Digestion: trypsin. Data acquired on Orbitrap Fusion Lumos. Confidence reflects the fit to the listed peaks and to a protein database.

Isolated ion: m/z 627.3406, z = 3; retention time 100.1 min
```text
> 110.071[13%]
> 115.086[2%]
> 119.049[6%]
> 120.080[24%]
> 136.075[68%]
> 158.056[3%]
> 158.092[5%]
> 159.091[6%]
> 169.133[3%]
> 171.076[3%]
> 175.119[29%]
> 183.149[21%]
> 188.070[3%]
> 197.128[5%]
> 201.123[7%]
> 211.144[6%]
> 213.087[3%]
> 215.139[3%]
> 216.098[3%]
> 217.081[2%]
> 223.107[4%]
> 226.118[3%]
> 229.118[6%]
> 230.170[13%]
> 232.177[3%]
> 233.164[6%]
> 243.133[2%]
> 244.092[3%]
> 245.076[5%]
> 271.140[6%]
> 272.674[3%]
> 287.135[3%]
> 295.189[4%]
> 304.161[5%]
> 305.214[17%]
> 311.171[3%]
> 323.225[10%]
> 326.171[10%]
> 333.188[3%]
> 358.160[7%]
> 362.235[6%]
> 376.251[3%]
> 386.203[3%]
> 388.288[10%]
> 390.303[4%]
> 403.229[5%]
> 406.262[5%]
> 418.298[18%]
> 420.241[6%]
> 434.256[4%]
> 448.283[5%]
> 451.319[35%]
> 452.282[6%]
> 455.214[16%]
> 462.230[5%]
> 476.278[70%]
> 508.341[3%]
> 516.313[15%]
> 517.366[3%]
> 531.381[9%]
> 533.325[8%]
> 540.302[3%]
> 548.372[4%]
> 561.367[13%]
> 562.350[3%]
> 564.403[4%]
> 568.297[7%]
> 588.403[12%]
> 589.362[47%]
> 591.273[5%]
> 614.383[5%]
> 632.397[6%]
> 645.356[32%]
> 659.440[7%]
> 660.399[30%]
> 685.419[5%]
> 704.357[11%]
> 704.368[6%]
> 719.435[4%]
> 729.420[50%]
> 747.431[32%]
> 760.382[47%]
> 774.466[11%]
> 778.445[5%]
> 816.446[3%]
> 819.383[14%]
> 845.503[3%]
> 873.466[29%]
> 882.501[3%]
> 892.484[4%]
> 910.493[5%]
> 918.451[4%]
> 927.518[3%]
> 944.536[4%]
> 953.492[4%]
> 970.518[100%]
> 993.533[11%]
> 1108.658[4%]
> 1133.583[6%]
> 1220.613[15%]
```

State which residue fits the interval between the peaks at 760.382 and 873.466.
A gap of 113.084 fits leucine or isoleucine (L/I), residue mass 113.084.

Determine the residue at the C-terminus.
Arginine, i.e. R.

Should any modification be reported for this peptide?
Yep: a TMTpro tag on the N-terminus.

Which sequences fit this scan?
[+304.2071]-GNLASYPIDELVER [confident, 99%]

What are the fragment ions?
ion	m/z
y8	970.52
b2	476.28
imm. Y	136.08
b5-H2O	729.42
b3	589.36
y6	760.38
y5	645.36
b5	747.43
b4	660.40
y1	175.12
y7	873.47
internal-PI-CO	183.15
cleaved tag	305.21
internal-PIDE	455.21
y10	1220.61
y4	516.31
a3	561.37
internal-PID	326.17
internal-IDE	358.16
internal-PIDEL	568.30
internal-ID-CO	201.12
internal-PI	211.14
internal-ID	229.12
b1	362.24
y9	1133.58
b6	910.49
internal-DE	245.08
y1-NH3	158.09
y3	403.23
a2	448.28
y2	304.16
a5	719.44
y8-NH3	953.49
b6-H2O	892.48
a6	882.50
y3-NH3	386.20
y2-NH3	287.14
internal-EL-CO	215.14
internal-DE-CO	217.08
internal-EL	243.13